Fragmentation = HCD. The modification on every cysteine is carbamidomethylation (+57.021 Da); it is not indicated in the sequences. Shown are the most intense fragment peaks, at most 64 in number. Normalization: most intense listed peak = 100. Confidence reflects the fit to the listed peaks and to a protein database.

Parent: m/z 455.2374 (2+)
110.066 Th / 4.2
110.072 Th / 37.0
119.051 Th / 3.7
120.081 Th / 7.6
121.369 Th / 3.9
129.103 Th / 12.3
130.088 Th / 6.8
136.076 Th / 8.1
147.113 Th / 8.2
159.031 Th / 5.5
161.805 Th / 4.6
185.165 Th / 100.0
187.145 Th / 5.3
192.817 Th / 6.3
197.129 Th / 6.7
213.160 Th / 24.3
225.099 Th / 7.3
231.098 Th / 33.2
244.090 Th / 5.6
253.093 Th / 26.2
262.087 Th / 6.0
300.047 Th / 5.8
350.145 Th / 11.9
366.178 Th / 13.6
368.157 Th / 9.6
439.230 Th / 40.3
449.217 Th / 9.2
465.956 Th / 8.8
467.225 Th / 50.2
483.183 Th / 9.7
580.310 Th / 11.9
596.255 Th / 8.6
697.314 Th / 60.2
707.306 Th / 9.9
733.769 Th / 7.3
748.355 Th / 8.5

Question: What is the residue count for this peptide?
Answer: 8 residues in total.

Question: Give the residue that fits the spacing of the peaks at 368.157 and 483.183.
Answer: A difference of 115.026 is observed; it matches aspartate (D), residue mass 115.027.

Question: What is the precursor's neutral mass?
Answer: In daltons, 908.460, from (m/z − 1.00728) × 2.

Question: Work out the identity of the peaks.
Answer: 231.098 = y2 +PD; 368.157 = y3 +H; 483.183 = y4 +D; 697.314 = y6 +TL; 213.160 = b2 +VL; 350.145 = y3-H2O; 185.165 = a2; 225.099 = internal DH-CO; 253.093 = internal DH; 366.178 = internal LDH; 467.225 = internal TLDH; 110.072 = imm. H

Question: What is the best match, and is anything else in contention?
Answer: VLTLDHPD
How sure: good
Other contenders: none in contention

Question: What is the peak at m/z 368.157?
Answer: The peak at m/z 368.157 is y3: the last 3 residues (HPD), charge 1+.

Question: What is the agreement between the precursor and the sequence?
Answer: Calc. m/z 455.2374, error -0.1 ppm.

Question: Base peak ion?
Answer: For m/z 185.165, the assignment is a2: the first 2 residues (VL), charge 1+, minus CO.